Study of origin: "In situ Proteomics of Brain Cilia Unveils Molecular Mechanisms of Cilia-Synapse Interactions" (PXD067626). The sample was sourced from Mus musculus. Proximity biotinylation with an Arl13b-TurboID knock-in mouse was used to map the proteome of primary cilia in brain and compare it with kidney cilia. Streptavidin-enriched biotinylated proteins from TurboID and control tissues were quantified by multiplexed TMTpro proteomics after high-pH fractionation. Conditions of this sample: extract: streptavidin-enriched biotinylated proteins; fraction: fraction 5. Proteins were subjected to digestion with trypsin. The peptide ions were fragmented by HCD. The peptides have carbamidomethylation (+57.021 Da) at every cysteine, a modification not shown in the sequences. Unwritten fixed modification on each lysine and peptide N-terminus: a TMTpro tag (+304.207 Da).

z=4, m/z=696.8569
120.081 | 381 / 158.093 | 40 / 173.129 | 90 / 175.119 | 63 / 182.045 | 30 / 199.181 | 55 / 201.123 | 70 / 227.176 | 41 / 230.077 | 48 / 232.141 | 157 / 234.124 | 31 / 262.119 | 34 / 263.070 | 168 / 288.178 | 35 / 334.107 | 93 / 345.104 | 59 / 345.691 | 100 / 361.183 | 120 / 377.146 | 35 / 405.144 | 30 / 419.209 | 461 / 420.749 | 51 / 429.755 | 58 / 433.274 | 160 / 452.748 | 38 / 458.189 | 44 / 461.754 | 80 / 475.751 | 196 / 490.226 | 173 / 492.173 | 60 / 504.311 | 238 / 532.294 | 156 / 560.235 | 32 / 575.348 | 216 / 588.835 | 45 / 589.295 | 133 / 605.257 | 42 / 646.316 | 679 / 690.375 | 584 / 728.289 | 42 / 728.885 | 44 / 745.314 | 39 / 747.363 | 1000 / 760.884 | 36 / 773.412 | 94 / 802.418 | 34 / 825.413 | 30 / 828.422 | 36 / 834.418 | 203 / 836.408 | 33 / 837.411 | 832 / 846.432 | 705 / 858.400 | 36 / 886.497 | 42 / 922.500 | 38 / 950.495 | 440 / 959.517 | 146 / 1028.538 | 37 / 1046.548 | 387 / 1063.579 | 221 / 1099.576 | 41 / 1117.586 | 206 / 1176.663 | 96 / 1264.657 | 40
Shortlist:
1) QAADM[Oxidation]ILLDDNFASIVTGVEEGR - almost certain, 99%
Chemical formula: C113[13C]7H195N29[15N]2O42S
Monoisotopic mass: 2783.3972 Da
Precursor error: +0.5 ppm
Intensity explained: 82%
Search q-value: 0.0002
Residues whose order the peaks leave open: D9-N11
Matched peaks:
120.081 | 381 <F immonium> / 158.093 | 40 <y1-NH3> / 173.129 | 90 <internal SI-CO> / 175.119 | 63 <y1> / 182.045 | 30 <?> / 199.181 | 55 <internal IL-CO> / 201.123 | 70 <internal SI> / 227.176 | 41 <internal IL> / 230.077 | 48 <internal DN> / 232.141 | 157 <y2> / 234.124 | 31 <internal NF-CO> / 262.119 | 34 <internal NF> / 263.070 | 168 <internal DM[Oxidation]> / 288.178 | 35 <?> / 334.107 | 93 <internal ADM[Oxidation]> / 345.104 | 59 <internal DDN> / 345.691 | 100 <?> / 361.183 | 120 <y3> / 377.146 | 35 <internal DNF> / 405.144 | 30 <internal AADM[Oxidation]> / 419.209 | 461 <?> / 420.749 | 51 <?> / 429.755 | 58 <?> / 433.274 | 160 <b1> / 452.748 | 38 <?> / 458.189 | 44 <internal LDDN> / 461.754 | 80 <?> / 475.751 | 196 <?> / 490.226 | 173 <y4> / 492.173 | 60 <internal DDNF> / 504.311 | 238 <b2> / 532.294 | 156 <?> / 560.235 | 32 <?> / 575.348 | 216 <b3> / 588.835 | 45 <?> / 589.295 | 133 <y5> / 605.257 | 42 <?> / 646.316 | 679 <y6> / 690.375 | 584 <b4> / 728.289 | 42 <?> / 728.885 | 44 <?> / 745.314 | 39 <?> / 747.363 | 1000 <y7> / 760.884 | 36 <?> / 773.412 | 94 <b5-CH4SO> / 802.418 | 34 <?> / 825.413 | 30 <?> / 828.422 | 36 <y8-H2O> / 834.418 | 203 <?> / 836.408 | 33 <?> / 837.411 | 832 <b5> / 846.432 | 705 <y8> / 858.400 | 36 <?> / 886.497 | 42 <b6-CH4SO> / 922.500 | 38 <a6> / 950.495 | 440 <b6> / 959.517 | 146 <y9> / 1028.538 | 37 <y10-H2O> / 1046.548 | 387 <y10> / 1063.579 | 221 <b7> / 1099.576 | 41 <y11-H2O> / 1117.586 | 206 <y11> / 1176.663 | 96 <b8> / 1264.657 | 40 <y12>